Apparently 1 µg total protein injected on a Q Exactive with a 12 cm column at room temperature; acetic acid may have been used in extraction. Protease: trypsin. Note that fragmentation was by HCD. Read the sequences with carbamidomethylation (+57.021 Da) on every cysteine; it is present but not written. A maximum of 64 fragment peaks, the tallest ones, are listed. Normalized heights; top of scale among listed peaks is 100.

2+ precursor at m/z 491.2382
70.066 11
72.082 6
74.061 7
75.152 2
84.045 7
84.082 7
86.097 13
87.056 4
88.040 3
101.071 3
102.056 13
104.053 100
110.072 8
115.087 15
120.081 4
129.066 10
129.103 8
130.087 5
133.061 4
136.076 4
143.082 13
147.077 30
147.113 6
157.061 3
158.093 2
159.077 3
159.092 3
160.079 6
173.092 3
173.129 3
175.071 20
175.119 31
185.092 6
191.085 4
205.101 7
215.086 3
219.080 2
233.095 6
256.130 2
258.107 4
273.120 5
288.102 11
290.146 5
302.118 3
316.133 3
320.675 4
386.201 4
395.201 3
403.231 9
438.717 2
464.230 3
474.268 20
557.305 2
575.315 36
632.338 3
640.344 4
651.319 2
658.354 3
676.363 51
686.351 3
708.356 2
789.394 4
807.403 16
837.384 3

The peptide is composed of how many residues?
9 residues in total.

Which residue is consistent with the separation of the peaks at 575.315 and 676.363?
The distance between the peaks is 101.048, which fits the residue mass of threonine (T), 101.048.

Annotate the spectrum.
175.119 y_1; 290.146 y_2; 403.231 y_3; 474.268 y_4; 575.315 y_5; 676.363 y_6; 807.403 y_7; 175.071 b_2; 158.093 y_1-NH3; 273.120 y_2-NH3; 386.201 y_3-NH3; 557.305 y_5-H2O; 658.354 y_6-H2O; 789.394 y_7-H2O; 395.201 y_7-H2O++; 438.717 y_8-H2O++; 157.061 b_2-H2O; 288.102 b_3-H2O; 147.077 a_2; 173.092 TA internal; 191.085 SM-CO internal; 205.101 MT-CO internal; 215.086 MT-H2O internal; 219.080 SM internal; 233.095 MT internal; 74.061 T immonium; 86.097 L/I immonium; 88.040 D immonium; 104.053 M immonium

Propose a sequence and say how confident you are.
SSMTTAIDR [99%]

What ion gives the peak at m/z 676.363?
The peak at m/z 676.363 is assigned to y_6, which represents the last 6 residues (TTAIDR), charge 1+.

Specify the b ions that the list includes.
b2.

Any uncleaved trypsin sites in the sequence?
Zero missed sites.

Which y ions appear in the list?
y1, y2, y3, y4, y5, y6 and y7.